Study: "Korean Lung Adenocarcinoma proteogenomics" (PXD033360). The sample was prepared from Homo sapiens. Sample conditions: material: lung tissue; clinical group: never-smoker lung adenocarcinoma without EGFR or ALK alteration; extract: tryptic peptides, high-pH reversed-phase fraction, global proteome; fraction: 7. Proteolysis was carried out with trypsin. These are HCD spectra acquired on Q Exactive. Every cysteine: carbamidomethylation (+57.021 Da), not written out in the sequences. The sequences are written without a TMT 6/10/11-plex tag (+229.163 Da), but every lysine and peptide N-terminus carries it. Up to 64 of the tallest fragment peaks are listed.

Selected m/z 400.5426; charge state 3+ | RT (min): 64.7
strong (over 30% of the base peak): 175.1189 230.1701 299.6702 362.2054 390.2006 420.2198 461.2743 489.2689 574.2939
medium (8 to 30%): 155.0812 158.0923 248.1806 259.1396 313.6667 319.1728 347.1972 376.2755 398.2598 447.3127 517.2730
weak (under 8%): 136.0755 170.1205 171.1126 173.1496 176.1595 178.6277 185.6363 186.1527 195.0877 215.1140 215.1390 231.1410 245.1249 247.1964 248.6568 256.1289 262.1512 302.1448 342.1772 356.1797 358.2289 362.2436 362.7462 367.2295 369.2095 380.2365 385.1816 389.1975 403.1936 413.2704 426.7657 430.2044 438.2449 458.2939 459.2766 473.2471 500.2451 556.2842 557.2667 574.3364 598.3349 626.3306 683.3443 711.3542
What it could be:
1) CVHGPTGSR (99%)
Modified residues: only the fixed ones
Monoisotopic mass: 1198.6080 Da
Precursor mass error: -1.7 ppm
Cleavages seen: 8 of 8
Fragment matches: 155.08 [internal GP] | 158.09 [y1-NH3] | 175.12 [y1] | 195.09 [internal HG] | 230.17 [whole tag] | 245.12 [y2-NH3] | 256.13 [internal GPT] | 259.14 [y5++] | 262.15 [y2] | 302.14 [y3-NH3] | 313.67 [b3++] | 319.17 [y3] | 342.18 [b4++] | 356.18 [y7++] | 362.21 [a1] | 390.20 [b1] | 403.19 [y4-NH3] | 420.22 [y4] | 461.27 [a2] | 489.27 [b2] | 500.25 [y5-NH3] | 517.27 [y5] | 556.28 [y6-H2O] | 557.27 [y6-NH3] | 574.29 [y6] | 598.33 [a3] | 626.33 [b3] | 683.34 [b4] | 711.35 [y7]